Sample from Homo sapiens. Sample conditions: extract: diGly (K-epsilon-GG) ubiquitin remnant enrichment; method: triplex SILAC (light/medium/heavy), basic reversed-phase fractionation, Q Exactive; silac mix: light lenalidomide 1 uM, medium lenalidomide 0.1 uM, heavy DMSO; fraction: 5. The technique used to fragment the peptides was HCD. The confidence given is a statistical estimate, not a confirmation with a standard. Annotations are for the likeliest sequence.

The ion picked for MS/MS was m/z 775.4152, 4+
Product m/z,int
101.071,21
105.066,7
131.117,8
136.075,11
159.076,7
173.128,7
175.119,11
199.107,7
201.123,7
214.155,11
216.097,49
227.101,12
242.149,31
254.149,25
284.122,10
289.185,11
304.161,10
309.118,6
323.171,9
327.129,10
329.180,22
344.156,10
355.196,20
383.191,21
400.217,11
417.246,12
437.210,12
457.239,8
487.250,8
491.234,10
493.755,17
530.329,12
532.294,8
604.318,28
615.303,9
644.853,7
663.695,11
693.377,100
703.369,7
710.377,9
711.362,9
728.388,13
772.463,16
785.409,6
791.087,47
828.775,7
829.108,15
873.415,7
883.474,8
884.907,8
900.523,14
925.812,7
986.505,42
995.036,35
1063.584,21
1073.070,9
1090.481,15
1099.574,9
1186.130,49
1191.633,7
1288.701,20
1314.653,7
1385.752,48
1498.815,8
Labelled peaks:
417.246	y3 +ERL
530.329	y4 +L
1063.584	y8
1288.701	y10 +PQ
644.853	y10 2+
1385.752	y11 +P
693.377	y11 2+
995.036	y16 2+
663.695	y16 3+
1073.070	y18 2+ +GV
1186.130	y20 2+ +PE
791.087	y20 3+
828.775	y21 3+ +L
159.076	b2 +AS
400.217	b4 +LQ
487.250	b5 +S
615.303	b6 +Q
728.388	b7 +L
254.149	b3-H2O
383.191	b4-NH3
710.377	b7-H2O
711.362	b7-NH3
284.122	internal PEG
329.180	internal SLQ
344.156	internal QSQ
457.239	internal LQSQ
491.234	internal PQHQ
604.318	internal PQHQL
101.071	immonium Q
136.075	immonium Y
829.108	y21 3+ 13C
Top hit: ASLQSQLPEGVPQHQLPPQYQ[+0.9840]KILERL (prob. 0.45) or ASLQSQLPEGVPQHQLPPQ[+0.9840]YQKILERL (prob. 0.45)
The doubt is over which residue is modified.
From protein: TGF-beta-activated kinase 1 and MAP3K7-binding protein 1 (TAB1, Q15750); Residues: 129-155; Taxon: Homo sapiens; Neutral mass: 3097.632 Da